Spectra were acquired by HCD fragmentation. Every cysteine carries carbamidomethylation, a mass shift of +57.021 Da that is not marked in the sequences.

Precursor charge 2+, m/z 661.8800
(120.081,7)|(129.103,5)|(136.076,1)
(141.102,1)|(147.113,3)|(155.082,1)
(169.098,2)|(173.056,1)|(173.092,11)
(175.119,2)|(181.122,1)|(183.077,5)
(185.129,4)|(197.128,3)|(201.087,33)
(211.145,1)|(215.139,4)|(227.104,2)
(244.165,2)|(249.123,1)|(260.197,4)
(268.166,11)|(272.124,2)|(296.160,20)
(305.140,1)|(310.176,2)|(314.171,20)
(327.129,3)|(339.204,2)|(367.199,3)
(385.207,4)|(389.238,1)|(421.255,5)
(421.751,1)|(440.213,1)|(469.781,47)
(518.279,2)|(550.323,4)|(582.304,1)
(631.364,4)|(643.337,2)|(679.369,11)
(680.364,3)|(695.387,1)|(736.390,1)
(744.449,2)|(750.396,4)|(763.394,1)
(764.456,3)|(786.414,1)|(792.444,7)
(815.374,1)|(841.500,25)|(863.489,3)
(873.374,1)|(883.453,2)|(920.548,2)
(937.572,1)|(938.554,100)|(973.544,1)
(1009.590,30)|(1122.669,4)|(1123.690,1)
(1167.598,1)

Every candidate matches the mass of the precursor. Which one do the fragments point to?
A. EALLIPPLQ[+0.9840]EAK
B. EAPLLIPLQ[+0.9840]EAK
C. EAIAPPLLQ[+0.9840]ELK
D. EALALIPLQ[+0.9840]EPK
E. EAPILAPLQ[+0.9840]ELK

C, i.e. EAIAPPLLQ[+0.9840]ELK. Ion matches (b and y): 5 for A, 3 for B, 15 for C, 9 for D and 7 for E.

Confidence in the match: very strong, 99%
Peak labels: 129.103 -> y1-H2O; 141.102 -> internal AP-CO; 147.113 -> y1; 169.098 -> internal AP; 173.092 -> a2; 183.077 -> b2-H2O; 185.129 -> internal AI; 201.087 -> b2; 211.145 -> internal PL; 260.197 -> y2; 296.160 -> b3-H2O; 314.171 -> b3; 367.199 -> b4-H2O; 385.207 -> b4; 389.238 -> y3; 421.255 -> y7²⁺; 469.781 -> y8²⁺; 518.279 -> y4; 550.323 -> internal PPLLQ[+0.9840]; 631.364 -> y5; 679.369 -> internal PPLLQ[+0.9840]E; 744.449 -> y6; 841.500 -> y7; 920.548 -> y8-H2O; 938.554 -> y8; 1009.590 -> y9; 1122.669 -> y10